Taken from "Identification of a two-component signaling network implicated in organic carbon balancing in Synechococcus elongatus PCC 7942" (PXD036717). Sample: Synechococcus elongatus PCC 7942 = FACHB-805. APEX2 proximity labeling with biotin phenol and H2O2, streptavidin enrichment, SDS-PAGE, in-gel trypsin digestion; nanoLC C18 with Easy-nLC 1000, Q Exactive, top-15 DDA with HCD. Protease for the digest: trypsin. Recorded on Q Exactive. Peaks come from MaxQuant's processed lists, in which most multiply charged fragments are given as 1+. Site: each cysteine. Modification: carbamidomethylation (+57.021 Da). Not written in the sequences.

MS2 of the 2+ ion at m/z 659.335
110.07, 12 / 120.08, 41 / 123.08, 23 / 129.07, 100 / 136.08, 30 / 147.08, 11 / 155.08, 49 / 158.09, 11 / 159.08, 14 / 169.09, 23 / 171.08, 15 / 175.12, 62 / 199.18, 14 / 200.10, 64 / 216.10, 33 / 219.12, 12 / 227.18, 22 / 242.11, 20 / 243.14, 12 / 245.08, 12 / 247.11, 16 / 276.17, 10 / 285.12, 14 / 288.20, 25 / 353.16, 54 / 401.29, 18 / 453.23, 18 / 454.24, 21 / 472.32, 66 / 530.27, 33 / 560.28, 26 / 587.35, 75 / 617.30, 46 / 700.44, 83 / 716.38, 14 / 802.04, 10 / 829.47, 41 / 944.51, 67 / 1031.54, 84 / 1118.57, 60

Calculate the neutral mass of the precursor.
That works out to 1316.655 Da: (m/z − 1.00728) × 2.

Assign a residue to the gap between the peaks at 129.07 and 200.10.
The observed gap, 71.03, agrees with the residue mass of alanine (A), 71.04.

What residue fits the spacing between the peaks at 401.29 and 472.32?
The observed gap, 71.03, agrees with the residue mass of alanine (A), 71.04.

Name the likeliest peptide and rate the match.
AGASSDEIN(+0.98)AIIR
Reliability: confident
Lower-ranked matches: nothing close

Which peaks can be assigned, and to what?
  129.07 b2
  158.09 y1-NH3
  159.08 internal AS
  175.12 y1
  199.18 internal II-CO
  200.10 b3
  216.10 internal GAS
  227.18 internal II
  243.14 internal EI
  245.08 internal DE
  288.20 y2
  401.29 y3
  472.32 y4
  587.35 y5
  700.44 y6
  829.47 y7
  944.51 y8
  1031.54 y9
  1118.57 y10

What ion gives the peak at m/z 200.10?
The peak at m/z 200.10 belongs to b3, i.e. the first 3 residues (AGA), charge 1+.

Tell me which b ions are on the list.
b2 and b3.

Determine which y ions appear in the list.
y1, y2, y3, y4, y5, y6, y7, y8, y9 and y10.